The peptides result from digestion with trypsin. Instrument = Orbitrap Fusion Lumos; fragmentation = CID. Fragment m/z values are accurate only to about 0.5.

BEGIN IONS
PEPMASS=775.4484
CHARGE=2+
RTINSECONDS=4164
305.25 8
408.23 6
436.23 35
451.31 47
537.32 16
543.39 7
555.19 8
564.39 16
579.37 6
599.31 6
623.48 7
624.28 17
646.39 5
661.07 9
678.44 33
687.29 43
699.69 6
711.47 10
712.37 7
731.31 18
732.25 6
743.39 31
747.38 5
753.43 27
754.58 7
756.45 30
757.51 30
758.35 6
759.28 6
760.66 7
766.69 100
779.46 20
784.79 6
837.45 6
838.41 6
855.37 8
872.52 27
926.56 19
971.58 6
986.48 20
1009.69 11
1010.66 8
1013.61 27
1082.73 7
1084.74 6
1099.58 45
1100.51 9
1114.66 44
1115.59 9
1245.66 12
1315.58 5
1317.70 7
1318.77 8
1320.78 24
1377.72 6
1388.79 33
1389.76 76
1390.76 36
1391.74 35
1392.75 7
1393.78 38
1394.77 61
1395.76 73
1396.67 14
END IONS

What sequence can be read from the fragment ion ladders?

The precursor has m/z 775.4484 and charge 2+, which gives a neutral mass of 1548.882 Da.

y ions: C-terminus first, starting mass water plus a proton (19.018):
y1 451.31: +432.29 = K(+304.21)
y2 564.39: +113.08 = L/I
y3 678.44: +114.05 = N
y4 779.46: +101.02 = T
y5 926.56: +147.10 = F
y6 1013.61: +87.05 = S
y7 1114.66: +101.05 = T
Going from the last y ion to the whole peptide (MH+): 435.23 = M with the terminal +304.21

b-ion ladder, read starting at the N-terminus, from a single proton (1.007):
b1 436.23: +435.22 = M with the terminal +304.21
b2 537.32: +101.09 = T
b3 624.28: +86.96 = S
b5 872.52: +248.24 = tentatively C(+45.99) + V, or F + T, or M(+15.99) + T, order unknown
b6 986.48: +113.96 = N
b7 1099.58: +113.10 = L/I
Interval from the last b ion to the full peptide (MH+ less H2O): 432.30 = K(+304.21)

The match is the peptide (+304.21)-MTSFTNLK(+304.21). Its calculated mass is 1548.883 Da. Telling L from I takes more than these masses.

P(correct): 99%
Ions assigned: 451.31 [y(1) +K(+304.21)]; 564.39 [y(2) +L]; 678.44 [y(3) +N]; 779.46 [y(4) +T]; 926.56 [y(5) +F]; 1013.61 [y(6) +S]; 1114.66 [y(7) +T]; 436.23 [b(1) +(+304.21)-M]; 537.32 [b(2) +T]; 624.28 [b(3) +S]; 872.52 [b(5) +FT]; 986.48 [b(6) +N]; 1099.58 [b(7) +L]; 753.43 [b(4)-H2O]; 408.23 [a(1)]; 766.69 [precursor-H2O^2]; 754.58 [b(4)-H2O iso1]; 1100.51 [b(7) iso1]; 1115.59 [y(7) iso1]